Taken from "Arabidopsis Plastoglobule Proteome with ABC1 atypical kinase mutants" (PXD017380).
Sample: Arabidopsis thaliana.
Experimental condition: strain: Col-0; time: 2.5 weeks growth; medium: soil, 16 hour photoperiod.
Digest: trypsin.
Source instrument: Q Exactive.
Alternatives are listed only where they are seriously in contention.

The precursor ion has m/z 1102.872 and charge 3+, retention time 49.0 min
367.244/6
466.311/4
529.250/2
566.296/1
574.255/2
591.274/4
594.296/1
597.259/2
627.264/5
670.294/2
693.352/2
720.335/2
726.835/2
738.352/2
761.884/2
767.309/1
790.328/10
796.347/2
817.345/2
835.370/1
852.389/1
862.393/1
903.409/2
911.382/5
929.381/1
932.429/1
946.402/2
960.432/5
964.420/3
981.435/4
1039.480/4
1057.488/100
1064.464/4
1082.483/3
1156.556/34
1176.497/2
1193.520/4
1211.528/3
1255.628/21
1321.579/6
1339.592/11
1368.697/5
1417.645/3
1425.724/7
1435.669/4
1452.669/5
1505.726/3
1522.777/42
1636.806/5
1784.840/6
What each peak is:
627.264 → y5
790.328 → y6
903.409 → y7
960.432 → y8
1057.488 → y9
529.250 → y9++
1156.556 → y10
1255.628 → y11
1368.697 → y12
1425.724 → y13
1522.777 → y14
761.884 → y14++
1636.806 → y15
591.274 → b5
738.352 → b6
852.389 → b7
981.435 → b8
1082.483 → b9
1211.528 → b10
1339.592 → b11
1452.669 → b12
1784.840 → b15
1039.480 → y9-H2O
574.255 → b5-NH3
720.335 → b6-H2O
835.370 → b7-NH3
964.420 → b8-NH3
1064.464 → b9-H2O
1193.520 → b10-H2O
1321.579 → b11-H2O
594.296 → internal PGIYY
Sequence: TIDNFFNETEQLAFNPGLVVPGIYYSDDK (confidence 0.99)
Monoisotopic mass: 3305.5768 Da; Matched intensity: 87%; Cleavages seen: 19 of 28; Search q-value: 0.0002; Measured neutral mass: 3305.594 Da; Order not shown by the fragments: T1-F5, A13-F14, Y25-K29